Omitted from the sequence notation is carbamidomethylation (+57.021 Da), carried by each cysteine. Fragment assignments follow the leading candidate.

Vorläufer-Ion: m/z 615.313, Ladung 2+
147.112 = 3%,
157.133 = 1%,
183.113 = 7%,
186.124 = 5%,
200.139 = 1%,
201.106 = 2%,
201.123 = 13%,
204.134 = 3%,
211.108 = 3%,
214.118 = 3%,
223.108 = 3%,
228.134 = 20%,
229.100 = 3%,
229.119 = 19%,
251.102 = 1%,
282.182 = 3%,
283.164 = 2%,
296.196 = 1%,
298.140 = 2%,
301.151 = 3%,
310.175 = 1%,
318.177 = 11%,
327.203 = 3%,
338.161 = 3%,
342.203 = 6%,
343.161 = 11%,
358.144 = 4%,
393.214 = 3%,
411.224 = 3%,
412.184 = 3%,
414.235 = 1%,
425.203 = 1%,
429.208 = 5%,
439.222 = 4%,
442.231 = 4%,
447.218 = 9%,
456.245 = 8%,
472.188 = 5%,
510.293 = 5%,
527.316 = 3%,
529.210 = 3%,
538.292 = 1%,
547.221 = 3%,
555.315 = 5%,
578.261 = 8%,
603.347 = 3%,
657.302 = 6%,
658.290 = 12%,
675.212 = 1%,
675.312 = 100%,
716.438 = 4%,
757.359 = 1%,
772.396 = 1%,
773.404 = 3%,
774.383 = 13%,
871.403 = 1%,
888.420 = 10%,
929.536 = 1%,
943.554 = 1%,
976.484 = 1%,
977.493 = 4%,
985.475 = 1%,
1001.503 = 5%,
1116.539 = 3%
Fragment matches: y1 = 147.112, y2 = 204.134, y3 = 318.177, y4 = 447.218, y5 = 578.261, y6 = 675.312, y6++ = 338.161, y7 = 774.383, y8 = 888.420, y9 = 1001.503, y10 = 1116.539, b2 = 229.119, b3 = 342.203, b4 = 456.245, b5 = 555.315, y2-H2O = 186.124, y3-NH3 = 301.151, y4-H2O = 429.208, y6-H2O = 657.302, y6-NH3 = 658.290, y7-NH3 = 757.359, y8-NH3 = 871.403, b2-H2O = 211.108, b4-NH3 = 439.222, b5-NH3 = 538.292, a2 = 201.123, a5 = 527.316, int. LN-CO = 200.139, int. PM-CO = 201.106, int. NV = 214.118, int. LN = 228.134, int. PM = 229.100, int. LNV = 327.203, int. DLN = 343.161, int. PME = 358.144, int. DLNV = 442.231, int. PMEN = 472.188, int. PMENG = 529.210
Proposed sequence: LDLNVPMENGK - 99%
Mods: none; Chemical formula: C52H88N14O18S; Share of listed intensity explained: 84%; Cleavages seen: 10 of 10; Protein match: Phosphoglycerate kinase (pgk, P62410); Location: 25-35; Organism: Bdellovibrio bacteriovorus

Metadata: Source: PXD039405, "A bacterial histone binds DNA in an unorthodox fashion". Experimental condition: organism: Bdellovibrio bacteriovorus; material: cells; extract: whole cell extract; method: Q Exactive, HCD, 120 min gradient. The peptides result from digestion with trypsin. The experiment used HCD for fragmentation.